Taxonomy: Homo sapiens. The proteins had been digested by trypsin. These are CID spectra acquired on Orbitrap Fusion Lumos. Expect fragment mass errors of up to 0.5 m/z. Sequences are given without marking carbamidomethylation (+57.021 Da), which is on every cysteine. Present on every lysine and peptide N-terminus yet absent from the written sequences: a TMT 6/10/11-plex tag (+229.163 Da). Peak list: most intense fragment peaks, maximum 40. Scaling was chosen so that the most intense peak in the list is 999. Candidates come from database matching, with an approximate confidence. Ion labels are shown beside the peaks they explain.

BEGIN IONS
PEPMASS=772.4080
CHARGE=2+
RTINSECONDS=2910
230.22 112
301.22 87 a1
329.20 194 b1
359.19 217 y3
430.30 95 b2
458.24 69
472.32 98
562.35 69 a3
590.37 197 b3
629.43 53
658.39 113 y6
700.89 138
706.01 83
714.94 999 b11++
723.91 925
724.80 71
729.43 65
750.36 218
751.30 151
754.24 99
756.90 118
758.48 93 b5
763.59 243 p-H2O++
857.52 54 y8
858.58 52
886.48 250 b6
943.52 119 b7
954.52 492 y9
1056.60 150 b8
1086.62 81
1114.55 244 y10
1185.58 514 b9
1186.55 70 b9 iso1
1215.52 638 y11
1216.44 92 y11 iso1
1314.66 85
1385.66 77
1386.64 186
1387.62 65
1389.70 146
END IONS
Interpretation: VTCPAQGLESRP
Estimated confidence: confident
Other candidates: n/a
Modifications: only the fixed ones
Elemental formula: C62[13C]4H111N18[15N]O21S
Theoretical neutral mass: 1542.8027 Da
Precursor mass error: -0.8 ppm
Share of listed intensity explained: 63%
Backbone bonds with an ion: 10 of 11
Observed mass: 1542.801 Da
Residues whose order the peaks leave open: S10-R11